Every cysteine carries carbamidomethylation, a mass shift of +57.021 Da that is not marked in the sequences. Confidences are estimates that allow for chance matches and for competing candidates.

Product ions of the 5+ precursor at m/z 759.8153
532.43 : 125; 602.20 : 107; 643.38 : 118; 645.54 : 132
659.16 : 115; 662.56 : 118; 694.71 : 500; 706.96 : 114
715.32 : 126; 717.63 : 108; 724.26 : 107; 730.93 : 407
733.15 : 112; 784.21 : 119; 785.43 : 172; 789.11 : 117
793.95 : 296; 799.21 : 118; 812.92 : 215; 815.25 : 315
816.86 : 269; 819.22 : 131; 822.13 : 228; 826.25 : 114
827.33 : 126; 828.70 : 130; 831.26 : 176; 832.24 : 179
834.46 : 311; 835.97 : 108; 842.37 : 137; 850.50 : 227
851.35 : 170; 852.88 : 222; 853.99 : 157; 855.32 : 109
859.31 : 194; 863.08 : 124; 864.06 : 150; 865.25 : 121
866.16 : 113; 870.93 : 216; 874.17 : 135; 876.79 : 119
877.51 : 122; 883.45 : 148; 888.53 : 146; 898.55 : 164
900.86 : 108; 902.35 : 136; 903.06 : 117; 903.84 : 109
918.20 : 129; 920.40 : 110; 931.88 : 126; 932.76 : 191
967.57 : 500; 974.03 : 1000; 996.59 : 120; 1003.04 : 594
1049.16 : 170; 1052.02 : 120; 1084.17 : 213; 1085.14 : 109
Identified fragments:
y5	532.43
y6 +I	645.54
y16 2+	815.25
y17 2+ +A	850.50
y19 2+ +EY	996.59
y28 3+	1003.04
b6	643.38
b8 +FS	877.51
b19 2+	1084.17
Likeliest peptide: DRGVNTFSPEGRLFQVEYAIEAIKLGSTAIGVKTK (confidence 99%)
Modifications: none | Precursor error: +0.9 ppm | Bonds covered: 8 of 34 | Measured neutral mass: 3794.040 Da

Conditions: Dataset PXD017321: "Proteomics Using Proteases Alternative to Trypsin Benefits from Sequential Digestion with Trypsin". Sample origin: Schizosaccharomyces pombe OY26. Conditions of this sample: strain: oy26; material: whole cell lysate; extract: in-gel digest with AspN. The digesting enzyme was Asp-N. Spectra from LTQ Orbitrap Elite, fragmentation method CID. Expect fragment mass errors of up to 0.5 m/z.